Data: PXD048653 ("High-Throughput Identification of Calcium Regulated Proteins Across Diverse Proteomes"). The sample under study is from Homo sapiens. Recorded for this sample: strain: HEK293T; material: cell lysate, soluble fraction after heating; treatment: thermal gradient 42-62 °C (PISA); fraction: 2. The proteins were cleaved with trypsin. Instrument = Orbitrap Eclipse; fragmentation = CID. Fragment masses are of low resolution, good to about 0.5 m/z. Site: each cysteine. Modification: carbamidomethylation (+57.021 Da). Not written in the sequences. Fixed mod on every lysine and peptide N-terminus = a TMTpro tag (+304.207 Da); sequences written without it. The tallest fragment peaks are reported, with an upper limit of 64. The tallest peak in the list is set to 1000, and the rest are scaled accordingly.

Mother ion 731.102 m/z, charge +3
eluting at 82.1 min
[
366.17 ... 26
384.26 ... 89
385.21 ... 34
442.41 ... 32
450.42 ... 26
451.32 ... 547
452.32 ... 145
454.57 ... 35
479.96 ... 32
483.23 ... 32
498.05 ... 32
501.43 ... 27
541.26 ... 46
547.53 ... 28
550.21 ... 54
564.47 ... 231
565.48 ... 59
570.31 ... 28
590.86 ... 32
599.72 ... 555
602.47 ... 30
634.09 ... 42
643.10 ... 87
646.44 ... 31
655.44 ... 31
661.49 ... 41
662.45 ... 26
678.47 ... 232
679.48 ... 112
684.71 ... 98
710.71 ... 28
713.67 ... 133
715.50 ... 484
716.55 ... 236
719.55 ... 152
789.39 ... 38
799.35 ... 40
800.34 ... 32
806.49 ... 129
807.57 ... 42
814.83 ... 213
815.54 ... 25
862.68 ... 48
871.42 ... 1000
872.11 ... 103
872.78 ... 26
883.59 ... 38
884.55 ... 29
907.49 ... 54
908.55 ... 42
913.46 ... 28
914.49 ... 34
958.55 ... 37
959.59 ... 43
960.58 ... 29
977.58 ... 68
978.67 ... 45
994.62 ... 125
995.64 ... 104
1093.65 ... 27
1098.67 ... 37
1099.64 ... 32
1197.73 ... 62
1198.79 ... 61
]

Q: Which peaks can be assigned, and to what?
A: 871.42 b14^2, 599.72 b9^2, 451.32 y1, 715.50 b4, 716.55 b4+i, 678.47 y3, 564.47 y2, 814.83 b13^2, 452.32 y1+i, 806.49 y4, 994.62 y6, 679.48 y3+i, 684.71 b11-H2O^2, 643.10 b10^2, 977.58 y6-NH3, 1197.73 b9, 565.48 y2+i, 907.49 y5, 978.67 y6-NH3+i, 807.57 y4+i, 883.59 b6, 1098.67 b8, 1099.64 b8+i, 501.43 b2, 1093.65 y7

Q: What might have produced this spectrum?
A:
1. PVTIPASQVSTQNLK [99%]

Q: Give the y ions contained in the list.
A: y1, y2, y3, y4, y5, y6 and y7.